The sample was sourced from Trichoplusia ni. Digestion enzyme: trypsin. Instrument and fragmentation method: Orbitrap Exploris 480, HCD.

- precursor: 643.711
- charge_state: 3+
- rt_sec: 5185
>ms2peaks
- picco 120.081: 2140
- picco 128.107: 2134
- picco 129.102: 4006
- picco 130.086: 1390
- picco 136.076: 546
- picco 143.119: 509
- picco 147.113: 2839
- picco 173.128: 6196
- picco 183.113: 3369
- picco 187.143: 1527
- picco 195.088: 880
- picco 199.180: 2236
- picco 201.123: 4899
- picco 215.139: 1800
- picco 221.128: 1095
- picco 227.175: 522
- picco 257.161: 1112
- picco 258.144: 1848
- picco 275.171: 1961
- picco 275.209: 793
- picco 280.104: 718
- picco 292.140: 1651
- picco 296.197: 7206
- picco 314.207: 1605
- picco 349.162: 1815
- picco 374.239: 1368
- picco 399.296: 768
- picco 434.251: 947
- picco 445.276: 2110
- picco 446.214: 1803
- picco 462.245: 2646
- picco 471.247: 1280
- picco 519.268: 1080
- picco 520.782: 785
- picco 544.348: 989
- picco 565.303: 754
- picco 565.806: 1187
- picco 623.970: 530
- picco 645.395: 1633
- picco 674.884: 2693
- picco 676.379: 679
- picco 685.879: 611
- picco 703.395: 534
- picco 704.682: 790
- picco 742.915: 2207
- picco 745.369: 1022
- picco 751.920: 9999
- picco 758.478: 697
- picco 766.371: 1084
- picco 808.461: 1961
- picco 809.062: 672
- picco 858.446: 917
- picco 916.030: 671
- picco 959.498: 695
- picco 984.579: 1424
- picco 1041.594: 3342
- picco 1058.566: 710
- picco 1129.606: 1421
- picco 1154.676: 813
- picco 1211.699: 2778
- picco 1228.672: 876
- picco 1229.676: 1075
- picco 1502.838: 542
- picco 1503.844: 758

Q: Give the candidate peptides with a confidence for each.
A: VTLIPGHGIGPEITVAVQK - 0.99

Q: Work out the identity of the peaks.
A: y1-H2O 129.102 | y1-NH3 130.086 | y1 147.113 | a2 173.128 | b2-H2O 183.113 | int TL-CO 187.143 | int GH 195.088 | int LI-CO 199.180 | b2 201.123 | int TL 215.139 | int LI 227.175 | y2-H2O 257.161 | y2-NH3 258.144 | y2 275.171 | int PGH 292.140 | b3-H2O 296.197 | b3 314.207 | int PGHG 349.162 | y3 374.239 | y4 445.276 | int PGHGI 462.245 | int PGHGIG 519.268 | y5 544.348 | y6 645.395 | y13 2+ 674.884 | y14 2+ 703.395 | y15 2+ 751.920 | y7 758.478 | y16 2+ 808.461 | y9 984.579 | y10 1041.594 | y11 1154.676 | y12 1211.699 | y15 1502.838 | y15 M+1 1503.844

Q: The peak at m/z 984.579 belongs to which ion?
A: At m/z 984.579 the ion is y9, which denotes the last 9 residues (PEITVAVQK), charge 1+.

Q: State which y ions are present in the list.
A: y1, y2, y3, y4, y5, y6, y7, y9, y10, y11, y12, y13, y14, y15 and y16.

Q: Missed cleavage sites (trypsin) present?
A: No missed sites.